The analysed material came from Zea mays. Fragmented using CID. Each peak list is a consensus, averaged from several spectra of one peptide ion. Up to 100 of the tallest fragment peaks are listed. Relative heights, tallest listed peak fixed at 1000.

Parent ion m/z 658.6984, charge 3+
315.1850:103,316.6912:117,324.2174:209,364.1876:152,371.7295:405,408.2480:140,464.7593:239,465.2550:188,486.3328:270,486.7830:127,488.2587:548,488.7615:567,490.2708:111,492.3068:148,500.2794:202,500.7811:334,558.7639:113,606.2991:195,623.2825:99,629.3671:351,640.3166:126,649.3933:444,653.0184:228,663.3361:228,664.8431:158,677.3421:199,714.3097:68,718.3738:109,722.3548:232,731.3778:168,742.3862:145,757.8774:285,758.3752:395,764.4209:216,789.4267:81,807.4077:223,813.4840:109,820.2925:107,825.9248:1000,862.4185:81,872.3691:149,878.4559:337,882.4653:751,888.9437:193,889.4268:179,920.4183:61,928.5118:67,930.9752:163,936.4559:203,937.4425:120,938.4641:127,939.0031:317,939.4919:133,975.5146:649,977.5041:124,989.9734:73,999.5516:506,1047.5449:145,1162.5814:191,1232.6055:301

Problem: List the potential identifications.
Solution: PLLPAHIADAPNDYIVVR
P(correct): 99%

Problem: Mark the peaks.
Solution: b6++ 315.1850 | y5-NH3++ 316.6912 | b3 324.2174 | b7++ 371.7295 | b9++ 464.7593 | b9++ isotope 465.2550 | y4 486.3328 | y8++ 488.2587 | y8++ isotope 488.7615 | int(PAHIA) 490.2708 | b5 492.3068 | b10++ 500.2794 | b6 629.3671 | y5 649.3933 | p-NH3+++ 653.0184 | b13++ 663.3361 | y12-NH3++ 664.8431 | y6 764.4209 | b8 813.4840 | y15++ 825.9248 | y7 878.4559 | y16++ 882.4653 | b9 928.5118 | y17++ 939.0031 | y17++ isotope 939.4919 | y8 975.5146 | b10 999.5516 | y11 1232.6055